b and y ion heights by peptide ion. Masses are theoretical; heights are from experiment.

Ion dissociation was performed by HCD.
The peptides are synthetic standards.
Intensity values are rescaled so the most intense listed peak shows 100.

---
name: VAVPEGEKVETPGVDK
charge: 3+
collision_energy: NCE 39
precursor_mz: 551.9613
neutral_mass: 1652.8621
m_z: [147.113, 171.113, 258.145, 262.140, 270.181, 361.208, 418.230, 486.772, 515.282, 551.293, 579.804, 616.330, 644.325, 692.851, 742.386, 745.373, 844.441, 972.536, 1101.579, 1158.600, 1287.643, 1384.695]
rel: [27, 100, 8, 44, 6, 6, 9, 3, 68, 2, 10, 21, 13, 35, 3, 17, 20, 10, 2, 9, 3, 2]
assignment: ["y_1", "b_2", "y_5^2", "y_2", "b_3", "y_3", "y_4", "y_9^2", "y_5", "y_10^2", "y_11^2", "y_6", "y_12^2", "y_13^2", "y_14^2", "y_7", "y_8", "y_9", "y_10", "y_11", "y_12", "y_13"]

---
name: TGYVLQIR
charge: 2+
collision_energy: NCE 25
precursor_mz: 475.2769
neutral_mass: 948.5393
m_z: [159.076, 175.119, 265.176, 288.203, 314.711, 322.140, 396.242, 416.262, 421.208, 424.753, 529.346, 534.292, 628.414, 662.351, 775.435, 791.477, 848.499]
rel: [19, 6, 1, 8, 2, 51, 13, 25, 11, 1, 100, 3, 82, 1, 1, 29, 16]
assignment: ["b_2", "y_1", "y_4^2", "y_2", "y_5^2", "b_3", "y_6^2", "y_3", "b_4", "y_7^2", "y_4", "b_5", "y_5", "b_6", "b_7", "y_6", "y_7"]

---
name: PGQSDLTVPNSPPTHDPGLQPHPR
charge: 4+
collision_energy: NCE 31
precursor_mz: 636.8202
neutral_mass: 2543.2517
m_z: [155.081, 175.119, 253.645, 272.172, 283.140, 370.172, 409.231, 451.254, 483.585, 485.199, 506.283, 508.767, 577.297, 582.961, 598.283, 615.983, 627.821, 634.342, 676.347, 687.361, 699.331, 724.873, 768.389, 798.399, 804.448, 816.407, 825.411, 873.937, 899.424, 901.500, 1016.527, 1351.687]
rel: [7, 5, 7, 15, 16, 8, 3, 29, 10, 31, 56, 2, 19, 59, 18, 4, 11, 9, 12, 9, 33, 74, 31, 20, 6, 9, 19, 100, 3, 47, 7, 3]
assignment: ["b_2", "y_1", "y_4^2", "y_2", "b_3", "b_4", "y_3", "y_8^2", "y_13^3", "b_5", "y_4", "y_9^2", "y_10^2", "y_16^3", "b_6", "y_17^3", "y_11^2", "y_5", "y_12^2", "y_19^3", "b_7", "y_13^2", "y_14^2", "b_8", "y_7", "y_23^3", "y_15^2", "y_16^2", "b_18^2", "y_8", "y_9", "y_12"]